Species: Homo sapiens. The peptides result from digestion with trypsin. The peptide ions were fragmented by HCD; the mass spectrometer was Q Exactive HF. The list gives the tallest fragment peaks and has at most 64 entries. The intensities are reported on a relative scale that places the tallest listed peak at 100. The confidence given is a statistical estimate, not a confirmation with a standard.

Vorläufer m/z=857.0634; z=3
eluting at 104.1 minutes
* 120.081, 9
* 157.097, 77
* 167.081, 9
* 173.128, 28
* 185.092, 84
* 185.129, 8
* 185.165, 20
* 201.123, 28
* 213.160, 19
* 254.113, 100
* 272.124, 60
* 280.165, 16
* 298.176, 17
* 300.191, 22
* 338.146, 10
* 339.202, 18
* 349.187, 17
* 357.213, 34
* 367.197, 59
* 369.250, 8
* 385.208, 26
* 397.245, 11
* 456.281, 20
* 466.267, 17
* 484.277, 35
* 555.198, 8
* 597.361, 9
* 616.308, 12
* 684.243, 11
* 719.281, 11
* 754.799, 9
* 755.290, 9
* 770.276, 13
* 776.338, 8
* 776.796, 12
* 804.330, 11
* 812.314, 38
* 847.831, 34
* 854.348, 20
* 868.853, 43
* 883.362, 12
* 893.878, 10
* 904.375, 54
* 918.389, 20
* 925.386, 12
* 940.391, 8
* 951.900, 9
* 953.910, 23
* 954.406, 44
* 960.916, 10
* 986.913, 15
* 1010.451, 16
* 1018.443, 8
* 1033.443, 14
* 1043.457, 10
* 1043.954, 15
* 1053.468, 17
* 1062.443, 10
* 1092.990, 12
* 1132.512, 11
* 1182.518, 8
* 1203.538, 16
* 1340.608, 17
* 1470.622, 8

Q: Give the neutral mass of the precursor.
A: 2568.168 Da. Working: subtract the proton mass 1.00728 from the m/z, then multiply by 3.

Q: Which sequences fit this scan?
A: SPSIVLADADMEHAVEQC[+57.0215]HEALF
How sure: 99%
Lower-ranked matches: -

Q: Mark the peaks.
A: 120.081: imm. F; 157.097: a2; 167.081: b2-H2O; 173.128: SI-CO internal; 185.092: b2; 185.129: LA internal; 185.165: IV-CO internal; 201.123: SI internal; 213.160: IV internal; 254.113: b3-H2O; 272.124: b3; 280.165: PSI-H2O internal; 298.176: PSI internal; 300.191: SIV internal; 338.146: EHA internal; 357.213: a4; 367.197: b4-H2O; 385.208: b4; 397.245: PSIV internal; 456.281: a5; 466.267: b5-H2O; 484.277: b5; 555.198: EQC[+57.0215]H internal; 597.361: b6; 616.308: y5; 776.338: y6; 893.878: y15^2; 986.913: y17^2; 1033.443: y8; 1043.457: y18^2; 1043.954: y18^2+i; 1092.990: y19^2; 1132.512: y9; 1203.538: y10; 1340.608: y11

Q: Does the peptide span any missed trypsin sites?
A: Zero.

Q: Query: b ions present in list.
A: b2, b3, b4, b5 and b6.

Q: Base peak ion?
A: Identity of m/z 254.113: b3-H2O - the first 3 residues (SPS), charge 1+ after loss of water.